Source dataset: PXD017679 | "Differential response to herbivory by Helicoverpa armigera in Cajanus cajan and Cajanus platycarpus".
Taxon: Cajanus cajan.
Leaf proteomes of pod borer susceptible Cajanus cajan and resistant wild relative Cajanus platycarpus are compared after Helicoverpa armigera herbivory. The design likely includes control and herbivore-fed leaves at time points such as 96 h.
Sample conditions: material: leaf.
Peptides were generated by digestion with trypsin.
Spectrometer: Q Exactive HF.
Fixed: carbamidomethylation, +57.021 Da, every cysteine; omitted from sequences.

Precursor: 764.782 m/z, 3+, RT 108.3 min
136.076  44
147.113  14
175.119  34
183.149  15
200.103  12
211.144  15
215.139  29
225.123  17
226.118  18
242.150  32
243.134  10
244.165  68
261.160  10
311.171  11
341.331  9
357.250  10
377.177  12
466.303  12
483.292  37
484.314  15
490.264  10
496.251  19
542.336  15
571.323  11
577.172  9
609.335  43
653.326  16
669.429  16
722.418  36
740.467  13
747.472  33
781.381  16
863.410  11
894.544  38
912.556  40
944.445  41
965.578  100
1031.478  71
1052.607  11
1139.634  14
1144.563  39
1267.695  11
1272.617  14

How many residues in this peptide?
21 residues long.

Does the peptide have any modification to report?
No.

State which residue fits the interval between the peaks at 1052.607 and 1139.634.
A gap of 87.027 fits serine (S), residue mass 87.032.

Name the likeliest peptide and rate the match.
ELKLPLAFLQSSPQAAQILPK
Estimated confidence: 0.99

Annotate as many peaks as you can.
y1 +K = 147.113, y2 +P = 244.165, y3 +L = 357.250, y6 +AQI = 669.429, y7 +A = 740.467, y9 +PQ = 965.578, y9²⁺ = 483.292, y10 +S = 1052.607, y11 +S = 1139.634, y12 +Q = 1267.695, b2 +EL = 243.134, b4 +KL = 484.314, b8 = 912.556, b2-H2O = 225.123, b4-H2O = 466.303, b7-H2O = 747.472, b8-H2O = 894.544, a2 = 215.139, int(LP-CO) = 183.149, int(QA) = 200.103, int(LP) = 211.144, int(PQ) = 226.118, int(LQ) = 242.150, int(FL) = 261.160, int(PQAAQ) = 496.251, int(PLAFL) = 542.336, int(PQAAQI) = 609.335